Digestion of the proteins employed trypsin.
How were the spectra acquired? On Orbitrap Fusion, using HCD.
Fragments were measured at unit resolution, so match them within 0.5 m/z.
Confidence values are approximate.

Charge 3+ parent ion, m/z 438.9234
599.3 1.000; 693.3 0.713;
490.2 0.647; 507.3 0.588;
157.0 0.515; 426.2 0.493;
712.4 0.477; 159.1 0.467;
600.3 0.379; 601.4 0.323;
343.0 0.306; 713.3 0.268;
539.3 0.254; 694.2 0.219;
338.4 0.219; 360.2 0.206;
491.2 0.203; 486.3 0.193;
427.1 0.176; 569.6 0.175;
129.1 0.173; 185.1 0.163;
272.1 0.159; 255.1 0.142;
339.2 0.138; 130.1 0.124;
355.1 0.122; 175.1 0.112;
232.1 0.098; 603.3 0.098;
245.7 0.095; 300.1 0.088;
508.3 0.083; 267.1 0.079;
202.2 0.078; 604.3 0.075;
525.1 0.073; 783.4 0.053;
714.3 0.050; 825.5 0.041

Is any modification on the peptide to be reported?
Reportable modification: yes; oxidation on M9.

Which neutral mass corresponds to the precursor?
Using (m/z − 1.00728) × 3, the mass is 1313.748 Da.

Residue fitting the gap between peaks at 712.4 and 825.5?
Gap 113.1: leucine or isoleucine (L/I), residue mass 113.1.

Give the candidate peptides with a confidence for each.
LTRLDILAM(+15.99)PR (98%)

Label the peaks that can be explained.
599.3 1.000 b5; 693.3 0.713 unknown;
490.2 0.647 y4; 507.3 0.588 unknown;
157.0 0.515 y1-H2O; 426.2 0.493 unknown;
712.4 0.477 b6; 159.1 0.467 unknown;
600.3 0.379 b5 isotope; 601.4 0.323 unknown;
343.0 0.306 unknown; 713.3 0.268 b6 isotope;
539.3 0.254 unknown; 694.2 0.219 unknown;
338.4 0.219 unknown; 360.2 0.206 unknown;
491.2 0.203 y4 isotope; 486.3 0.193 unknown;
427.1 0.176 unknown; 569.6 0.175 unknown;
129.1 0.173 unknown; 185.1 0.163 unknown;
272.1 0.159 y2; 255.1 0.142 y2-NH3;
339.2 0.138 unknown; 130.1 0.124 unknown;
355.1 0.122 unknown; 175.1 0.112 y1;
232.1 0.098 unknown; 603.3 0.098 y5;
245.7 0.095 y4++; 300.1 0.088 b5++;
508.3 0.083 unknown; 267.1 0.079 unknown;
202.2 0.078 unknown; 604.3 0.075 unknown;
525.1 0.073 unknown; 783.4 0.053 unknown;
714.3 0.050 unknown; 825.5 0.041 b7

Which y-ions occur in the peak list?
y1, y2, y4 and y5.

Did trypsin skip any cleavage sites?
1 missed, following R3.